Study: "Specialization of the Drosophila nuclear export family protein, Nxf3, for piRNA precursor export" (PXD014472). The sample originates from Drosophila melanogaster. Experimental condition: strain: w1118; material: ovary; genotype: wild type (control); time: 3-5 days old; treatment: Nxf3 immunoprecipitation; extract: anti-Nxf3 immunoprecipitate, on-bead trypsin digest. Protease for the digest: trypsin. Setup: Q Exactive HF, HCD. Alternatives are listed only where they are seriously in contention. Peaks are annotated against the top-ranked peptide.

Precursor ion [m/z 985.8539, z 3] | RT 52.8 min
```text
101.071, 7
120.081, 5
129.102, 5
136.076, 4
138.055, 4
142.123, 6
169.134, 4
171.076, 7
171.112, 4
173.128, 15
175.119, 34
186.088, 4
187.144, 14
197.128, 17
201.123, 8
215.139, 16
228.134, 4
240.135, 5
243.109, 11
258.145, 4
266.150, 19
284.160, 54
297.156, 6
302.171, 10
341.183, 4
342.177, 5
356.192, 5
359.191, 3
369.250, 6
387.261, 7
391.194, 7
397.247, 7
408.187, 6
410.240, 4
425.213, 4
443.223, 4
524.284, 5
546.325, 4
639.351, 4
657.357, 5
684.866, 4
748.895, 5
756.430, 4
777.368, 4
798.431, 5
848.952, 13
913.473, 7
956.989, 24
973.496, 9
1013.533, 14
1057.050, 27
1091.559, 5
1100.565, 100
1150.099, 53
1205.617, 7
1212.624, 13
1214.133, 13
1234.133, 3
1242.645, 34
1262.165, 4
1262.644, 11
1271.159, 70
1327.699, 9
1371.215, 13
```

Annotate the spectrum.
101.071 = immonium Q, 171.112 = internal LG, 173.128 = internal SL-CO, 175.119 = y1, 186.088 = internal GQ, 187.144 = a2, 197.128 = b2-H2O, 201.123 = internal SL, 215.139 = b2, 228.134 = internal QV, 240.135 = internal PAA, 243.109 = internal GGQ, 258.145 = internal SLG, 284.160 = b3-H2O, 302.171 = b3, 342.177 = internal GGQV, 356.192 = internal LGGQ, 359.191 = internal TSLG, 391.194 = y3, 397.247 = b4-H2O, 639.351 = b7-H2O, 657.357 = b7, 684.866 = y13++, 748.895 = y14++, 756.430 = b8, 777.368 = y7, 798.431 = y15++, 848.952 = y16++, 913.473 = y17++, 956.989 = y18++, 973.496 = y9, 1013.533 = y19++, 1057.050 = y20++, 1091.559 = y21-H2O++, 1100.565 = y21++, 1150.099 = y22++, 1205.617 = y23-NH3++, 1212.624 = y12, 1214.133 = y23++, 1234.133 = y24-NH3++, 1242.645 = y24++, 1262.644 = y25-NH3++, 1271.159 = y25++, 1327.699 = y26++, 1371.215 = y27++

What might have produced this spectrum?
#1 LTSLGGQVSSLSETVQRPAAPVGLSETDR, 99%

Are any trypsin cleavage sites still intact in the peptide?
None.